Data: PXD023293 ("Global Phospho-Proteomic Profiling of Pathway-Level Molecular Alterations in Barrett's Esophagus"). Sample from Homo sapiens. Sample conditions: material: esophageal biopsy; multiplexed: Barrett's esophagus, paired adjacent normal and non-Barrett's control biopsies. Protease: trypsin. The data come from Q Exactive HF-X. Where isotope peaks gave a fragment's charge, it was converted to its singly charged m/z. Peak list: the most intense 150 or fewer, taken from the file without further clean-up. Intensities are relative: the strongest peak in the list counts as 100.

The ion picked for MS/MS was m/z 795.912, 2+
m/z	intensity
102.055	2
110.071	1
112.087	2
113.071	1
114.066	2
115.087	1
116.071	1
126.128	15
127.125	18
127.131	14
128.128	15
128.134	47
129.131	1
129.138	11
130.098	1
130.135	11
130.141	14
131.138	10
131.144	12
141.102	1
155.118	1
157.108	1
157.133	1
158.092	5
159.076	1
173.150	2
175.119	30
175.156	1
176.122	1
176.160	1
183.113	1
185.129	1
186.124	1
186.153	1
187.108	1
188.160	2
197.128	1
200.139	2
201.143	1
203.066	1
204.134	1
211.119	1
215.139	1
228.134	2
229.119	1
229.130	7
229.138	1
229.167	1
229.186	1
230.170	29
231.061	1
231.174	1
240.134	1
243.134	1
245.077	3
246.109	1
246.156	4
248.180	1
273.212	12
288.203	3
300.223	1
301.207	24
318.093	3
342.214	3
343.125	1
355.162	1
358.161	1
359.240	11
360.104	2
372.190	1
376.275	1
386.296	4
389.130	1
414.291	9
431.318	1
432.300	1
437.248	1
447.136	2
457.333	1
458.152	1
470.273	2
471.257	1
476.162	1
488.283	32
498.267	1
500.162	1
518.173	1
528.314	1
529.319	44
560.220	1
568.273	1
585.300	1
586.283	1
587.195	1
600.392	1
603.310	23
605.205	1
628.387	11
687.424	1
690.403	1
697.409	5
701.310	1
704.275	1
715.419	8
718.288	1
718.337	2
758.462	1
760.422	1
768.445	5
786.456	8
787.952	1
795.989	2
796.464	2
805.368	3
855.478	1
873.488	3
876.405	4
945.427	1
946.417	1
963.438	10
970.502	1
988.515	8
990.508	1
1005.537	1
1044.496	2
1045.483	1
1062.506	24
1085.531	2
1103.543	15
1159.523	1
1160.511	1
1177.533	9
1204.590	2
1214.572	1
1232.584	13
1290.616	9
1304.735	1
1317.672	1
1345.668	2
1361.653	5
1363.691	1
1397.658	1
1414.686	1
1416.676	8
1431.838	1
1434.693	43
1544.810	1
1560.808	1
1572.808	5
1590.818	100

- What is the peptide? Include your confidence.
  {"[+229.1629]-ALDVSASDDEIAR": "confident, 99%"}

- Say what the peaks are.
  1590.818 = precursor, 128.134 = reporter, 529.319 = b3, 488.283 = y4, 175.119 = y1, 230.170 = cleaved tag, 301.207 = b1, 1062.506 = y10, 603.310 = y5, 127.125 = reporter, 128.128 = reporter, 126.128 = reporter, 1103.543 = b9, 130.141 = reporter, 127.131 = reporter, 1232.584 = b10, 273.212 = a1, 131.144 = reporter, 359.240 = y3, 130.135 = reporter, 628.387 = b4, 129.138 = reporter, 131.138 = reporter, 963.438 = y9, 1290.616 = y12, 414.291 = b2, 1177.533 = y11, 988.515 = b8, 715.419 = b5, 786.456 = b6, 229.130 = y2-NH3, 158.092 = y1-NH3, 697.409 = b5-H2O, 768.445 = b6-H2O, 246.156 = y2, 386.296 = a2, 876.405 = y8, 245.077 = internal-DE, 318.093 = internal-SDD, 805.368 = y7, 342.214 = y3-NH3, 873.488 = b7, 112.087 = imm(R-NH3), 1345.668 = b11, 1204.590 = a10, 102.055 = imm(E), 447.136 = internal-SDDE, 1085.531 = b9-H2O, 360.104 = internal-DDE, 718.337 = y6, 1044.496 = y10-H2O, 470.273 = y4-H2O, 389.130 = internal-ASDD, 855.478 = b7-H2O, 157.108 = y1-H2O, 600.392 = a4, 1160.511 = y11-NH3, 159.076 = internal-SA, 586.283 = y5-NH3, 970.502 = b8-H2O, 358.161 = internal-DEI, 185.129 = internal-IA, 231.061 = internal-DD, 203.066 = internal-SD, 231.174 = cleaved tag+i, 215.139 = internal-EI-CO, 758.462 = a6, 187.108 = internal-VS, 176.122 = y1+i, 945.427 = y9-H2O, 701.310 = y6-NH3, 157.133 = internal-IA-CO, 687.424 = a5, 1317.672 = a11, 1214.572 = b10-H2O, 129.131 = reporter, 585.300 = y5-H2O, 1045.483 = y10-NH3, 229.119 = internal-LD, 243.134 = internal-EI, 1159.523 = y11-H2O, 471.257 = y4-NH3, 246.109 = internal-SAS, 946.417 = y9-NH3